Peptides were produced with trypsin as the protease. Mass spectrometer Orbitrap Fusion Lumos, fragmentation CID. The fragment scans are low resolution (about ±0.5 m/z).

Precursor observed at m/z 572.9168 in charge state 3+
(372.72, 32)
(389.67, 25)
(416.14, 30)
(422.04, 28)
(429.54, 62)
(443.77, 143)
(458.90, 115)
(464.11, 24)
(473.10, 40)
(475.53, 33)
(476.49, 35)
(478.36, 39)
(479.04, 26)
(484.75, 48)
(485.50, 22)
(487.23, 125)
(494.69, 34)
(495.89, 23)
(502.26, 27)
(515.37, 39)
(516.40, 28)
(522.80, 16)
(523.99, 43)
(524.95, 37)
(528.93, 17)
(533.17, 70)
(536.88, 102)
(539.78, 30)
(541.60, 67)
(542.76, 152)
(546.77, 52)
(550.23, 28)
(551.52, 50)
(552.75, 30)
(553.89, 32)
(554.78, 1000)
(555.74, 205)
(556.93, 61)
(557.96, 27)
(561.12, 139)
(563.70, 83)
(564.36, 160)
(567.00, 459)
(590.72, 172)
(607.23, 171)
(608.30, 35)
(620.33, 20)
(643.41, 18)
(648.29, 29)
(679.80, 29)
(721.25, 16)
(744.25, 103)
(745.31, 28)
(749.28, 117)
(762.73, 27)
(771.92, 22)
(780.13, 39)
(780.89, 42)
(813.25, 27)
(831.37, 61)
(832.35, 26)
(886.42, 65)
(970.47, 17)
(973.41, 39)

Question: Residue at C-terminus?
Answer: That is arginine (R).

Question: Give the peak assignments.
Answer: 372.72 is y6++, 416.14 is y7++, 443.77 is b5++, 484.75 is y8++, 487.23 is b6++, 533.17 is y4-NH3, 550.23 is y4, 567.00 is precursor-H2O+++, 607.23 is y5, 608.30 is y5 M+1, 620.33 is b3, 648.29 is b9++, 679.80 is y11++, 744.25 is y6, 745.31 is y6 M+1, 749.28 is b4, 831.37 is y7, 832.35 is y7 M+1, 886.42 is b5, 973.41 is b6

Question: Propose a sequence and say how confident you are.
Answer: (+229.16)-ETC(+57.02)EHSHGQC(+57.02)SR, probability 0.99

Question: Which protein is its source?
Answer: Nidogen-2 (Nid2, B5DFC9), residues 502 to 513.